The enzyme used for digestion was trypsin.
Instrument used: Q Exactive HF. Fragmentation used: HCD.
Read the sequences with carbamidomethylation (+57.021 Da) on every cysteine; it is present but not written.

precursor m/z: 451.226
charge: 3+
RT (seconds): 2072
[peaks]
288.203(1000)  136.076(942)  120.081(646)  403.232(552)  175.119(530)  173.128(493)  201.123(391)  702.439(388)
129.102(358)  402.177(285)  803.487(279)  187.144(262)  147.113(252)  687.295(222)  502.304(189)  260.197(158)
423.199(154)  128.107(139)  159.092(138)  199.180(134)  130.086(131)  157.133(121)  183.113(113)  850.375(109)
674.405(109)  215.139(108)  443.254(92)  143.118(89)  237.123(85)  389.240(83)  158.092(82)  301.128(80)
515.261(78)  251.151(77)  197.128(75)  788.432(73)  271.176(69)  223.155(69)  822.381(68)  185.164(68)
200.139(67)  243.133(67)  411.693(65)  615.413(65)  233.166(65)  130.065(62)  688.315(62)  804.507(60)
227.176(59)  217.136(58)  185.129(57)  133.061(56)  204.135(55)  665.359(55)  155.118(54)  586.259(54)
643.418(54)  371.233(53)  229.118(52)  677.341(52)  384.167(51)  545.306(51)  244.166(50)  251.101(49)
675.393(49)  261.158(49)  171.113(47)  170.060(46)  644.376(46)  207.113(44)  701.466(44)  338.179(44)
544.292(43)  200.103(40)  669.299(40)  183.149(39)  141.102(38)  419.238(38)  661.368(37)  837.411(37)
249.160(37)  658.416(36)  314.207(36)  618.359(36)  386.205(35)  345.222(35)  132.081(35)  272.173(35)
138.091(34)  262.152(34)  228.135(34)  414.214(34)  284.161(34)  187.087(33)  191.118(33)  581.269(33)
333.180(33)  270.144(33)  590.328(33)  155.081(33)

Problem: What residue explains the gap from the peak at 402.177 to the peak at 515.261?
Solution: The residue mass of leucine or isoleucine (L/I) is 113.084, which matches the gap of 113.084.

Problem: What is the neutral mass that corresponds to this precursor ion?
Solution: It comes to 1350.656 Da, via (m/z − 1.00728) × 3.

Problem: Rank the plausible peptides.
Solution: TYHIGDYVDIR (very high)

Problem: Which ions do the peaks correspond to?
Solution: [(175.12, "y1"), (288.20, "y2"), (403.23, "y3"), (502.30, "y4"), (665.36, "y5"), (333.18, "y5 2+"), (837.41, "y7"), (402.18, "b3"), (515.26, "b4"), (850.38, "b7"), (158.09, "y1-NH3"), (271.18, "y2-NH3"), (386.21, "y3-NH3"), (384.17, "b3-H2O"), (669.30, "b6-H2O"), (237.12, "a2"), (822.38, "a7"), (414.21, "int(YHI)"), (423.20, "int(HIGD)"), (136.08, "immonium Y")]